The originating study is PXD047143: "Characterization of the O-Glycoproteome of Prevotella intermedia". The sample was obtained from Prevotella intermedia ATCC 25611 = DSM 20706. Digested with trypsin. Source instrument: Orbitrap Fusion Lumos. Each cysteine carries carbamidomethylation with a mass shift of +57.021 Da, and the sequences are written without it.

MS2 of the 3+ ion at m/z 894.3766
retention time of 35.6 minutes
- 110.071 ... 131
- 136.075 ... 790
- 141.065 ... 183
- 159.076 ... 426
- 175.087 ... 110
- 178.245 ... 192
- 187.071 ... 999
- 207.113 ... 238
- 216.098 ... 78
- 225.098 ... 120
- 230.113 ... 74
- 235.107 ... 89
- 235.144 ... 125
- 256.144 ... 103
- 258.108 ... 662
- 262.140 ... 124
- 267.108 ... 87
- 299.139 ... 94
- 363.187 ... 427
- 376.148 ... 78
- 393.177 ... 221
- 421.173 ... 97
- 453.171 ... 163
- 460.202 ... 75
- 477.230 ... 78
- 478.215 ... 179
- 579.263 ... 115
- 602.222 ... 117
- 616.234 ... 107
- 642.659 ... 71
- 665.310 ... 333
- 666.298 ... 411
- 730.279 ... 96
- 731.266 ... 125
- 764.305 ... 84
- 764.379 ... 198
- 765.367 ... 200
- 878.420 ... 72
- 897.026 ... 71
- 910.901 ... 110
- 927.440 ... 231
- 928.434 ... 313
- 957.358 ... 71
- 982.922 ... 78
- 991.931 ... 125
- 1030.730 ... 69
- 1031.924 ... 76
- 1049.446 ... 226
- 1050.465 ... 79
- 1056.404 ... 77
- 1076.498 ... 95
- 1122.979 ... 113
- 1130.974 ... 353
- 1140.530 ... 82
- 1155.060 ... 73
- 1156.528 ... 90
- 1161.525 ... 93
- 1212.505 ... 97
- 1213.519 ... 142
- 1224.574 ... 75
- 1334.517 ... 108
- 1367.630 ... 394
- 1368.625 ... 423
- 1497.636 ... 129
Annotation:
m/z 187.071: b2
m/z 136.075: Y immonium
m/z 258.108: b3
m/z 363.187: y3
m/z 159.076: a2
m/z 1368.625: y12
m/z 666.298: y6
m/z 1130.974: y19^2+
m/z 928.434: y8
m/z 207.113: AY-CO internal
m/z 1049.446: y18^2+
m/z 393.177: a4
m/z 765.367: y7
m/z 478.215: y4
m/z 453.171: GEHE internal
m/z 110.071: H immonium
m/z 1497.636: y13
m/z 262.140: y2
m/z 579.263: y5
m/z 910.901: y16^2+
m/z 421.173: b4
m/z 1212.505: y20^2+
m/z 1156.528: y10
m/z 235.107: AY internal
m/z 267.108: EH internal
m/z 460.202: y4-H2O
m/z 230.113: a3
Candidate peptides:
1. GEAYYNYGEHEPDEVYVSTN[Deamidated]TDK (probable, 95%)
Monoisotopic mass: 2680.1089 Da; Precursor mass error: -0.3 ppm; Share of listed intensity explained: 62%; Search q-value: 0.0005; Neutral mass: 2680.108 Da; Order not fixed by the main ion series: G1-E2, N6-Y7, G8-H10, P12-D13, E14-V15, D22-K23